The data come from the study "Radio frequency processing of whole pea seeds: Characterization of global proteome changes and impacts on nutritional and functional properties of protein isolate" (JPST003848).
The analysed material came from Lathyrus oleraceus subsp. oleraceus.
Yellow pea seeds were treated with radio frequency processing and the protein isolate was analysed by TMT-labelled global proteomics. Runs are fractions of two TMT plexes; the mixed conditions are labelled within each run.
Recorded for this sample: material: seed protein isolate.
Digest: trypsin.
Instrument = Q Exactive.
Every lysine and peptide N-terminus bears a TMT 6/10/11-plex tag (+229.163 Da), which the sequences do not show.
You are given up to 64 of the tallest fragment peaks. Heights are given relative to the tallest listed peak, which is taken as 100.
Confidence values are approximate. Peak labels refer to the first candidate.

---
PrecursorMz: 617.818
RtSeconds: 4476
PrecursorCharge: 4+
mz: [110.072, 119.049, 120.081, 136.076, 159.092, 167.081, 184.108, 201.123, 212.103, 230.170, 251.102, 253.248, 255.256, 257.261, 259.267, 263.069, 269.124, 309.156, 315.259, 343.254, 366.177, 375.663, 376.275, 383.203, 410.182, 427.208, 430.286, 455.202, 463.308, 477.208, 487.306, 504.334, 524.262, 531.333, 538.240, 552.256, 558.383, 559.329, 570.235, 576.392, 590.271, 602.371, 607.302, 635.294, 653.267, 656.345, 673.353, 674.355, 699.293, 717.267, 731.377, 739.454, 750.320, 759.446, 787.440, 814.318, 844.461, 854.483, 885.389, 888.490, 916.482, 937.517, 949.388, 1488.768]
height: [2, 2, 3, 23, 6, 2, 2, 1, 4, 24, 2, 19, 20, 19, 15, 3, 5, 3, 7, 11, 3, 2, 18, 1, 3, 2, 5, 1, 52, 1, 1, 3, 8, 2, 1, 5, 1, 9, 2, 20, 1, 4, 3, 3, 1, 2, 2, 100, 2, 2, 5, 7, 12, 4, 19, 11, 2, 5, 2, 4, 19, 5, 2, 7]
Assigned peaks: 136.076 [Y immonium] | 159.092 [W immonium] | 184.108 [PN-28 internal] | 201.123 [LS internal] | 212.103 [PN internal] | 230.170 [whole tag] | 263.069 [M[+15.9949]D internal] | 269.124 [PNG internal] | 309.156 [PPN internal] | 315.259 [a1] | 343.254 [b1] | 366.177 [PPNG internal] | 376.275 [y1] | 430.286 [b2] | 455.202 [PNGW internal] | 463.308 [y2] | 531.333 [a3] | 552.256 [PPNGW internal] | 558.383 [y3-18] | 559.329 [b3] | 576.392 [y3] | 656.345 [b4-18] | 674.355 [b4] | 699.293 [PPNGWM[+15.9949] internal] | 717.267 [PNGWM[+15.9949]D internal] | 739.454 [y4] | 759.446 [a5] | 787.440 [b5] | 854.483 [y5] | 888.490 [a6] | 916.482 [b6] | 937.517 [y6-64] | 1488.768 [y11-64]
Likeliest peptide: ISEDIEPPNGWM[+15.9949]DYLSK
Chance of being right: 0.99
Elemental formula: C105[13C]8H172N22[15N]2O35S | Monoisotopic mass: 2467.2347 Da | Matched intensity: 71% | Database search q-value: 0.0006 | Measured neutral mass: 2467.243 Da | Residues whose order the peaks leave open: P7-M12